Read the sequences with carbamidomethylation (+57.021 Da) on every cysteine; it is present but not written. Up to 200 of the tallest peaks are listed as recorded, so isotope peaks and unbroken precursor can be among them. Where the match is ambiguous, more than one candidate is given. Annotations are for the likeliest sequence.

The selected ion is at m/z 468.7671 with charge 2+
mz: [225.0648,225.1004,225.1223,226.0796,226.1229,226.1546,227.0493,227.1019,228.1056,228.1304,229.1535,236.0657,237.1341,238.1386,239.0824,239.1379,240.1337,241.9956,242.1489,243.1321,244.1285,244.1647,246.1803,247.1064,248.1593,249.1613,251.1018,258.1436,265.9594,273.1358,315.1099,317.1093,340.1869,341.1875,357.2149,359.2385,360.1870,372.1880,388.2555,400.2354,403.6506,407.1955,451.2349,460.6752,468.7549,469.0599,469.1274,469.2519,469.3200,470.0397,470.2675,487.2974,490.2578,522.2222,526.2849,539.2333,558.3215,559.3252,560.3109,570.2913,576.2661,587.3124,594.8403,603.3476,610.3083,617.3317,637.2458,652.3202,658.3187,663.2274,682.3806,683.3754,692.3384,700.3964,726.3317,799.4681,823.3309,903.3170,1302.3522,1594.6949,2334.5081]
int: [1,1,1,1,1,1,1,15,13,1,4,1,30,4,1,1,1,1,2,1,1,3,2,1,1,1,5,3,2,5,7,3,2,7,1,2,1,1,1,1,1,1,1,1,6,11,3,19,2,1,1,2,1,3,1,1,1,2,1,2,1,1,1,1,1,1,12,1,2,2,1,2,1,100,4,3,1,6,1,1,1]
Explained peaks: none made
Hits: no peptide assigned
Measured neutral mass: 935.520 Da

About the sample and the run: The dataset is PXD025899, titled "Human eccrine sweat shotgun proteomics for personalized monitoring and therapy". Species sampled: Homo sapiens. Sample conditions: material: eccrine sweat; clinical group: healthy. Cleaved with trypsin. Measurements were performed with Q Exactive Plus as the instrument. Fragment peaks have been charge-reduced to 1+ wherever their charge could be determined.